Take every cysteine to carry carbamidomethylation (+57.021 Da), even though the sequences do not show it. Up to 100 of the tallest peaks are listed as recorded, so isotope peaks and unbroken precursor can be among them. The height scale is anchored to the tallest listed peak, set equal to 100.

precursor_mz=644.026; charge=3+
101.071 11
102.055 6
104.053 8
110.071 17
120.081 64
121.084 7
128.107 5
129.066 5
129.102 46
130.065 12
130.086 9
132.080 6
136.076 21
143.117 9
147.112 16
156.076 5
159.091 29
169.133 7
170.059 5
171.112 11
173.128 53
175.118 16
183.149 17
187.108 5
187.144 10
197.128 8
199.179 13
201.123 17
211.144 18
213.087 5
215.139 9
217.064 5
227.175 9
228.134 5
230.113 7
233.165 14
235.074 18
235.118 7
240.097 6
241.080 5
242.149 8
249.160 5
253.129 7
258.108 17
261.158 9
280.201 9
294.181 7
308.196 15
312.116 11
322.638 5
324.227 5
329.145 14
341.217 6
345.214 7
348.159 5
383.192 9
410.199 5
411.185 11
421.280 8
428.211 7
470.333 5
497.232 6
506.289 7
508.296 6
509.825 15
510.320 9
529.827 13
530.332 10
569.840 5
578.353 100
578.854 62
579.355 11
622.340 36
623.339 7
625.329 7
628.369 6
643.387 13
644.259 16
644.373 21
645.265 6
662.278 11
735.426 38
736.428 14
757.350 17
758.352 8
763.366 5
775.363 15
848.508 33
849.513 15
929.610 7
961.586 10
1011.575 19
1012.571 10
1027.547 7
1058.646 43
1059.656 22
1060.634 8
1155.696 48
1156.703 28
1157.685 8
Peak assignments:
- 156.08: y1 +H
- 253.13: y2 +P
- 508.30: y4 +VR
- 622.34: y5 +N
- 735.43: y6 +L
- 848.51: y7 +L
- 961.59: y8 +L
- 1058.65: y9 +P
- 529.83: y9 2+
- 1155.70: y10 +P
- 578.35: y10 2+
- 258.11: b2 +QE
- 329.15: b3 +A
- 428.21: b4 +V
- 662.28: b6 +SM[Oxidation]
- 775.36: b7 +I
- 235.12: y2-H2O
- 569.84: y10-NH3 2+
- 240.10: b2-H2O
- 241.08: b2-NH3
- 312.12: b3-NH3
- 410.20: b4-H2O
- 411.19: b4-NH3
- 497.23: b5-H2O
- 757.35: b7-H2O
- 101.07: a1
- 230.11: a2
- 143.12: internal-AV-CO
- 171.11: internal-AV
- 183.15: internal-IP-CO
- 187.11: internal-VS
- 199.18: internal-LL-CO
- 211.14: internal-IP
- 217.06: internal-SM[Oxidation]-H2O
- 227.18: internal-LL
- 228.13: internal-LN
- 235.07: internal-SM[Oxidation]
- 308.20: internal-IPP
- 324.23: internal-PLL
- 341.22: internal-LLN
- 348.16: internal-SM[Oxidation]I
- 421.28: internal-IPPL
- 102.06: Imm-E
- 104.05: Imm-M
- 110.07: Imm-H
- 530.33: y9 2+ 13C
- 578.85: y10 2+ 13C
- 579.36: y10 2+ 13C2
- 623.34: y5 13C
- 736.43: y6 13C
- 758.35: b7-H2O 13C
- 849.51: y7 13C
- 1059.66: y9 13C
- 1156.70: y10 13C
Possible sequences:
* QEAVSM[Oxidation]IPPLLLNVRPH (99%)
Modifications: oxidation on M6
Elemental formula: C86H144N24O24S
Bonds covered: 13 of 16
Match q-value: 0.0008
Measured neutral mass: 1929.056 Da
Peptide ends: one end was not made by the enzyme
Stretches of unproven order: Q1-E2, S5-M6, V14-R15

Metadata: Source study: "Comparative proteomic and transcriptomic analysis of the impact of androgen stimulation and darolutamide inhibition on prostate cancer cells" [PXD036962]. The biological material was derived from Homo sapiens. The sample: strain: VCaP; material: prostate cancer cell line. Digestion: trypsin. Instrument: Q Exactive Plus, HCD.